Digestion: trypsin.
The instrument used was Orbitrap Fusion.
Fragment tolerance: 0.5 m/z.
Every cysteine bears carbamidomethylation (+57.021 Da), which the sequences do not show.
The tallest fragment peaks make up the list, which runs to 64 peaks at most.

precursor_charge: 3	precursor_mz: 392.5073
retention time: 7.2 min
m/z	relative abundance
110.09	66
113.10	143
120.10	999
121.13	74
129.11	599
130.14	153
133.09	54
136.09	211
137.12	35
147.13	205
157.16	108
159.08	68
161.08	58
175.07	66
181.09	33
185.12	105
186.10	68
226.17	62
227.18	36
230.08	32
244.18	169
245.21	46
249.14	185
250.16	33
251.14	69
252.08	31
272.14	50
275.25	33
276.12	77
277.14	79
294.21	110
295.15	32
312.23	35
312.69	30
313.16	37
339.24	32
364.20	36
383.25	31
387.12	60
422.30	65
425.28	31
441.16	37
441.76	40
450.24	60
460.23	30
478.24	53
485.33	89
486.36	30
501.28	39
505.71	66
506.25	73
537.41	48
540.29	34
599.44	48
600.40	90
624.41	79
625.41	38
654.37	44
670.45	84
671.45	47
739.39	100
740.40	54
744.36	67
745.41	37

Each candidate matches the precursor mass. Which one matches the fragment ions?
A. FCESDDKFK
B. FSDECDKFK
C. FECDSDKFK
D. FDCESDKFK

The peptide is FECDSDKFK (C). Matching the b and y ions to the spectrum gives 6 for A, 5 for B, 10 for C and 7 for D.

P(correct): 0.99
Ion assignments: 147.13: y1, 294.21: y2, 422.30: y3, 537.41: y4, 624.41: y5, 312.69: y5 2+, 739.39: y6, 450.24: y7 2+, 129.11: y1-H2O, 249.14: a2, 120.10: immonium F, 625.41: y5 13C, 740.40: y6 13C